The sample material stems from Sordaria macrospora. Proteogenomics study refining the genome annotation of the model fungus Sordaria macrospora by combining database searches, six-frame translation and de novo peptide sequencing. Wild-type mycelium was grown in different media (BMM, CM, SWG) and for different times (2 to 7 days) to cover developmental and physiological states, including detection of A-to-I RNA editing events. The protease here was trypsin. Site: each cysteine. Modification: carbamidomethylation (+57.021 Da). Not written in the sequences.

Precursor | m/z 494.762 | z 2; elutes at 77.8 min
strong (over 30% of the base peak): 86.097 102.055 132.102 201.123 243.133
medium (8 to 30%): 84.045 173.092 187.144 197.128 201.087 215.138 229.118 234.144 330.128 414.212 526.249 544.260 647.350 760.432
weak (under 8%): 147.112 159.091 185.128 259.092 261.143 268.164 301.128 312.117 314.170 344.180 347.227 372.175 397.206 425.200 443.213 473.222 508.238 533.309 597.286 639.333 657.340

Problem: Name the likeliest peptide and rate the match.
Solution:
  TLEEALAEL (secure)

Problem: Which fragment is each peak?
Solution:
y1 132.102
y2 261.143
b2 215.138
b3 344.180
b4 473.222
b5 544.260
b6 657.340
y2-H2O 243.133
y3-H2O 314.170
b2-H2O 197.128
b5-H2O 526.249
b6-H2O 639.333
a2 187.144
internal EA-CO 173.092
internal AL 185.128
internal EA 201.087
internal EE 259.092
internal EEA-H2O 312.117
internal EEA 330.128
internal LEE 372.175
internal LEEA 443.213
imm E-H2O 84.045
imm L/I 86.097
imm E 102.055
Probable co-eluting peptide: DLLNWLSK (2+, m/z 494.78): y1 147.112, b2 229.118, y2 234.144, y3 347.227, y4 533.309, y5 647.350, y6 760.432